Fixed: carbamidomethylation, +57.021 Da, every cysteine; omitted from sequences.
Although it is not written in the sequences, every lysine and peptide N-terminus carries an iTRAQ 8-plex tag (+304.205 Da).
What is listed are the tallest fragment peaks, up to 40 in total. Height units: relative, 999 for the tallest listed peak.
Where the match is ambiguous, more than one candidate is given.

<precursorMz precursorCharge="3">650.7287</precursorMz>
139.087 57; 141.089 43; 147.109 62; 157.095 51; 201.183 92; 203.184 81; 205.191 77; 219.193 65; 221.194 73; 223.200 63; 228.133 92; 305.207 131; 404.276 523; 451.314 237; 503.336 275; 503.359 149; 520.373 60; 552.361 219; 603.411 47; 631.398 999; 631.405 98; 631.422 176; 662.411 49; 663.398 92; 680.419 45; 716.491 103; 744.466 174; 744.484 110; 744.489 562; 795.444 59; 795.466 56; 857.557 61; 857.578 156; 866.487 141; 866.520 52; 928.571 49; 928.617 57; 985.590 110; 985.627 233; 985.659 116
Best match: VVQLLAGVADQTK [0.99]
Formula: C73[13C]14H152N22[15N]2O25
Bonds covered: 11 of 12
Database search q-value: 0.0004
Organism: Felis catus
Precursor neutral mass: 1949.164 Da
Residues the ladder does not order: V2-Q3
Peak assignments: 744.489 -> b4, 404.276 -> b1, 451.314 -> y1, 985.627 -> b7, 552.361 -> y2, 857.578 -> b5, 866.487 -> y5, 716.491 -> a4, 631.405 -> b3, 663.398 -> y3-NH3, 228.133 -> int(VQ), 795.444 -> y4, 928.617 -> b6, 157.095 -> int(GV), 662.411 -> y3-H2O, 603.411 -> a3, 680.419 -> y3

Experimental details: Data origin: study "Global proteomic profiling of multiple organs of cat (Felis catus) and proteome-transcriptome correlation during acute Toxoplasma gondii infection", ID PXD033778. The sample analysed here came from Felis catus. Recorded for this sample: time: 7 days post-infection. Proteolysis was carried out with trypsin. Instrument | TripleTOF 5600.